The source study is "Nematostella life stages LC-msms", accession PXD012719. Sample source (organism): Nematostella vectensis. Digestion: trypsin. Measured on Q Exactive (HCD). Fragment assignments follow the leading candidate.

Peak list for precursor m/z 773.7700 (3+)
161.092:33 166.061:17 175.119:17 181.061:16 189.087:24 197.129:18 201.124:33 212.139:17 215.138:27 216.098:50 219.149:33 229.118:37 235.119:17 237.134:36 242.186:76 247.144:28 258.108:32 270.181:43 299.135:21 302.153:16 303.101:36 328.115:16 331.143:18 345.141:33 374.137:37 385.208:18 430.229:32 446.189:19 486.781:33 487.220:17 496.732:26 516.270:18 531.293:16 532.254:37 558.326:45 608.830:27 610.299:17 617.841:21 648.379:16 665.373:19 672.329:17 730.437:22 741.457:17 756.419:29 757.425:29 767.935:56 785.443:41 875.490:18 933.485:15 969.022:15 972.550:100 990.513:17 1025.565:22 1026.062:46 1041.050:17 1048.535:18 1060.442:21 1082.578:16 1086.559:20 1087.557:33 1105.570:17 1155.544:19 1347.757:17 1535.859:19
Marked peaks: 558.326 [y5+]; 875.490 [y8+ +GFL]; 972.550 [y9+ +P]; 486.781 [y9++]; 767.935 [y15++]; 969.022 [y18++ +HQH]; 1025.565 [y19++ +L]; 270.181 [b2+ +(cam)-VI]; 648.379 [b5+ +LHQ]; 785.443 [b6+ +H]; 617.841 [b11++]; 1347.757 [b12+ +I]; 608.830 [b11-H2O++]; 665.373 [b12-H2O++]; 242.186 [a2+]; 299.135 [internal PNS]; 302.153 [internal PGF]; 516.270 [internal LHQH]; 1026.062 [y19++ M+1]
Hits:
  (cam)-VILHQHPPGPTIPGFLPNSLK 30%
Neutral mass: 2318.288 Da